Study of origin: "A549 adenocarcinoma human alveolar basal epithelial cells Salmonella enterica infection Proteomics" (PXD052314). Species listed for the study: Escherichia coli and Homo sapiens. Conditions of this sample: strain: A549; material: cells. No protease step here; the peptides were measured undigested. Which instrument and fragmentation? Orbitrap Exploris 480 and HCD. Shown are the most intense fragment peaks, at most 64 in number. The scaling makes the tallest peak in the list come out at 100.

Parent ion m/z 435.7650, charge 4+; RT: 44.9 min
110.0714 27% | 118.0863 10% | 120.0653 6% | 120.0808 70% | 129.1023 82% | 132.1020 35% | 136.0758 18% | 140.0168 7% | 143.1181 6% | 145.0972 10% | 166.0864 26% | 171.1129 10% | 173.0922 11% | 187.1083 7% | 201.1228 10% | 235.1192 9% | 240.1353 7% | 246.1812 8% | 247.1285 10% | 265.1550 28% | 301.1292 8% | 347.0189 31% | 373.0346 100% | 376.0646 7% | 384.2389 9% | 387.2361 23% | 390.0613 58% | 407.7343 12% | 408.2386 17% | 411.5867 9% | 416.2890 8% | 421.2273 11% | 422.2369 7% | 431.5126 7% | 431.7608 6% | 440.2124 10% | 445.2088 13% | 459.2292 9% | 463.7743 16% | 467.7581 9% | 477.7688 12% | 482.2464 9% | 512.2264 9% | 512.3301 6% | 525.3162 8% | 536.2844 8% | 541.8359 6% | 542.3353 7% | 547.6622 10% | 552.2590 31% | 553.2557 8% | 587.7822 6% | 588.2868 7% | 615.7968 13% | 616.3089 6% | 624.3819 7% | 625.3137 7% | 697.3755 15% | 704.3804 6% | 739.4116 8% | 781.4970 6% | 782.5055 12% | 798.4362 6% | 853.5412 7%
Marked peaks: [(118.0863, "y(1)+"), (120.0808, "b(2)-NH3++"), (246.1812, "y(2)+"), (384.2389, "b(4)+"), (416.2890, "y(4)+"), (421.2273, "b(8)++"), (431.5126, "p-NH3++++"), (431.7608, "p-NH3++++ iso1"), (477.7688, "b(9)++"), (512.3301, "b(5)+"), (525.3162, "b(10)-H2O++"), (547.6622, "y(15)+++"), (739.4116, "b(14)-NH3++")]
Putative IDs:
1. VRGAKAEEILEKGLKV (secure, 99%)
Modifications: none
Chemical formula: C77H138N22O23
Theoretical neutral mass: 1739.0305 Da
Precursor error: +0.2 ppm
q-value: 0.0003
Taxon: Homo sapiens
Observed mass: 1739.031 Da
Order not shown by the fragments: R2-A4, A6-E8, L10-K12, G13-L14